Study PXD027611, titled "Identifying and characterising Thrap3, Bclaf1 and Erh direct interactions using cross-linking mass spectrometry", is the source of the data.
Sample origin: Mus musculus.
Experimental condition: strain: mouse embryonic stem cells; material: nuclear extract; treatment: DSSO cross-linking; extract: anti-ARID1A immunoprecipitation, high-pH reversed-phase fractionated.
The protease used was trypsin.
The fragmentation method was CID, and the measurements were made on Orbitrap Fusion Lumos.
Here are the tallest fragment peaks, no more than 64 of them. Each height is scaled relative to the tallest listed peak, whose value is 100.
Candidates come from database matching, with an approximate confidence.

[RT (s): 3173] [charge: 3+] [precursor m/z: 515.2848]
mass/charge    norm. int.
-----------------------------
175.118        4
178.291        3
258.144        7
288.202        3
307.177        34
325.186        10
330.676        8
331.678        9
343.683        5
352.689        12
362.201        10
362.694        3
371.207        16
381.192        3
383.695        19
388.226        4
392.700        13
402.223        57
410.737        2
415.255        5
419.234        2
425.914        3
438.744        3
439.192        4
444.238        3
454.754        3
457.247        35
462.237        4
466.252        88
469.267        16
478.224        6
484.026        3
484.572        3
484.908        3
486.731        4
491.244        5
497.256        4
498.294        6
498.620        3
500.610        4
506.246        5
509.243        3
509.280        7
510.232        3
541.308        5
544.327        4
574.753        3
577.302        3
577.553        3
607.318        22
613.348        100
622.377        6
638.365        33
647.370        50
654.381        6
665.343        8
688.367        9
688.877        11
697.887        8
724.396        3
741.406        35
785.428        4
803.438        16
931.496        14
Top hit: SHIAPTPVQPPMIR (confidence 85%); something unlisted (confidence 15%)
Modified residues: none
Calculated mass: 1542.8341 Da
Bond coverage: 6 of 13
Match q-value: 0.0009
Observed mass: 1542.833 Da
Order taken from the database: S1-T6, P10-M12
Peak labels: 613.348 y5 | 466.252 b9++ | 402.223 b8++ | 741.406 y6 | 457.247 b9-H2O++ | 307.177 y5++ | 607.318 b6 | 371.207 y6++ | 469.267 y8++ | 803.438 b8 | 931.496 b9 | 352.689 b7++ | 325.186 int PVQ | 509.280 p-H2O+++ | 343.683 b7-H2O++ | 785.428 b8-H2O | 175.118 y1 | 362.694 y6-NH3++ | 288.202 y2